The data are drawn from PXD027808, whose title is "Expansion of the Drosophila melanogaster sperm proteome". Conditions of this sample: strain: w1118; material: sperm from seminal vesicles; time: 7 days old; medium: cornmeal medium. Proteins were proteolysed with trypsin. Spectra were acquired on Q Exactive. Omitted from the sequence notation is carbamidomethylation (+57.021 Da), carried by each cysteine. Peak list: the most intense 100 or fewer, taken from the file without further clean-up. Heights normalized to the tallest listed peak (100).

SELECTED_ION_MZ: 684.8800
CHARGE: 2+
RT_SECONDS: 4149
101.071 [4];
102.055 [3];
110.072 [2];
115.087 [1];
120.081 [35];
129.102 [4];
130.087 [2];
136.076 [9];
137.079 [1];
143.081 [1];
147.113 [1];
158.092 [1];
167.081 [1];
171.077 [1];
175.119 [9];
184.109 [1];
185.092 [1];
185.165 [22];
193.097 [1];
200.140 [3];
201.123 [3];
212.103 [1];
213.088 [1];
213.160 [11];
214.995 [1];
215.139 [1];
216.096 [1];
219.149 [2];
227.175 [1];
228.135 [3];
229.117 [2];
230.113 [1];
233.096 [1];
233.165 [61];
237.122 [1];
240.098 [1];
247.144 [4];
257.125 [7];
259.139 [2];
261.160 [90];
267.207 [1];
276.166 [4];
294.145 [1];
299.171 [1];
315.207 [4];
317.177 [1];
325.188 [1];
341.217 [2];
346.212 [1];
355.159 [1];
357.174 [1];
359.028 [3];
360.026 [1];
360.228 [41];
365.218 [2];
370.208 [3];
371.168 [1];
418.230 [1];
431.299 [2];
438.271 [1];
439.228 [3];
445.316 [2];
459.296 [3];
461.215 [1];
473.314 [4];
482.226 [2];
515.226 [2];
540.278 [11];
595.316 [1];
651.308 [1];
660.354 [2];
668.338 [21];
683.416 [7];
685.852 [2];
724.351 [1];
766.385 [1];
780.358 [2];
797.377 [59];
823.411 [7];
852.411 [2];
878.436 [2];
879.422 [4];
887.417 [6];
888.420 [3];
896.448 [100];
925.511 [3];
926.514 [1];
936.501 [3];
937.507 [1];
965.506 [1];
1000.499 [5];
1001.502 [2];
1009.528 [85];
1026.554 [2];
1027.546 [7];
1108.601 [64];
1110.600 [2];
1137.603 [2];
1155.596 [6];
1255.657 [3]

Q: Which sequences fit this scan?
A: {"LFVIVEQTYTR": "high, 99%"}

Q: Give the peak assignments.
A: 175.119 -> y1+ | 276.166 -> y2+ | 439.228 -> y3+ | 540.278 -> y4+ | 668.338 -> y5+ | 797.377 -> y6+ | 896.448 -> y7+ | 1009.528 -> y8+ | 1108.601 -> y9+ | 1255.657 -> y10+ | 261.160 -> b2+ | 360.228 -> b3+ | 473.314 -> b4+ | 158.092 -> y1-NH3+ | 259.139 -> y2-NH3+ | 651.308 -> y5-NH3+ | 780.358 -> y6-NH3+ | 878.436 -> y7-H2O+ | 879.422 -> y7-NH3+ | 233.165 -> a2+ | 445.316 -> a4+ | 185.165 -> internal VI-CO | 201.123 -> internal VE-CO | 212.103 -> internal QT-H2O | 213.160 -> internal VI | 219.149 -> internal FV-CO | 229.117 -> internal VE | 230.113 -> internal QT | 247.144 -> internal FV | 459.296 -> internal FVIV | 101.071 -> immonium Q | 102.055 -> immonium E | 120.081 -> immonium F | 136.076 -> immonium Y | 137.079 -> immonium Y M+1

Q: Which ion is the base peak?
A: The peak at m/z 896.448 is assigned to y7+, which represents the last 7 residues (VEQTYTR), charge 1+.

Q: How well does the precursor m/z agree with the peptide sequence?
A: Theoretical m/z = 684.8797, thus error = +0.4 ppm.